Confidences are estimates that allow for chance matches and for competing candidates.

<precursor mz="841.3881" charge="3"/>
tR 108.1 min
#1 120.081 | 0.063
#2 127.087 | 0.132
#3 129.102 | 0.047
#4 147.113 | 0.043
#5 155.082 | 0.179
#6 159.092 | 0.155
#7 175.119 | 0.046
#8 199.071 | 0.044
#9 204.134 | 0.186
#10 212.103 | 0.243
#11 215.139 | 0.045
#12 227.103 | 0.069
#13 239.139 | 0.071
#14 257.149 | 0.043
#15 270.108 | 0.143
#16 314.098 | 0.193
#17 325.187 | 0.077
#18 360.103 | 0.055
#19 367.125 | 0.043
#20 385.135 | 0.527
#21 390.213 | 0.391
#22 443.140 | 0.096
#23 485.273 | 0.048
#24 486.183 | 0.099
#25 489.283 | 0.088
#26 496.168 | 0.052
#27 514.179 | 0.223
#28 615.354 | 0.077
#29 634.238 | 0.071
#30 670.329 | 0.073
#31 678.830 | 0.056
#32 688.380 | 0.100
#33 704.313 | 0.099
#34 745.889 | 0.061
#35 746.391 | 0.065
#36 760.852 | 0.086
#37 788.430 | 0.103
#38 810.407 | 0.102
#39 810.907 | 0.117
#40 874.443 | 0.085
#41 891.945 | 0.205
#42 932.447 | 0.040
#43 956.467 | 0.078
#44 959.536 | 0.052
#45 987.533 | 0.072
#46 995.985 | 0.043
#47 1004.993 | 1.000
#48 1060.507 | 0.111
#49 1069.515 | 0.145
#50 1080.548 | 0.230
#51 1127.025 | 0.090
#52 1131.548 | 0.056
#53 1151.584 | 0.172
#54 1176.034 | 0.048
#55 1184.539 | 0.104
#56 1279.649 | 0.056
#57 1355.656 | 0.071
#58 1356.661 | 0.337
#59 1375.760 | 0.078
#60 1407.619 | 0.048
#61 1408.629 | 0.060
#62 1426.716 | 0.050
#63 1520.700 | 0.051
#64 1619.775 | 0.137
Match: (+26.02)-AGDDEPEYEDGRGFGIGELVWGK
Estimated confidence: 80%
Alternative assignments: none
Measured neutral mass: 2521.142 Da
Fragment annotation: {"120.08": "Imm-F", "127.09": "a(2)", "129.10": "y(1)-18", "147.11": "y(1)", "155.08": "b(2)", "159.09": "Imm-W", "204.13": "y(2)", "227.10": "int. EP", "270.11": "b(3)", "360.10": "int. DDE", "367.13": "b(4)-18", "385.14": "b(4)", "390.21": "y(3)", "486.18": "a(5)", "489.28": "y(4)", "496.17": "b(5)-18", "514.18": "b(5)", "634.24": "int. PEYED", "688.38": "y(13)(2+)", "745.89": "y(14)(2+)", "746.39": "y(14)(2+) 13C", "788.43": "y(7)", "810.41": "y(15)(2+)", "810.91": "y(15)(2+) 13C", "891.95": "y(16)(2+)", "956.47": "y(17)(2+)", "995.99": "y(18)-18(2+)", "1004.99": "y(18)(2+)", "1060.51": "y(19)-18(2+)", "1069.52": "y(19)(2+)", "1127.03": "y(20)(2+)", "1176.03": "y(21)-17(2+)", "1184.54": "y(21)(2+)", "1375.76": "y(13)"}

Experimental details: The sample was taken from Homo sapiens. Digestion was done with trypsin. Instrument for these spectra: Orbitrap Fusion Lumos.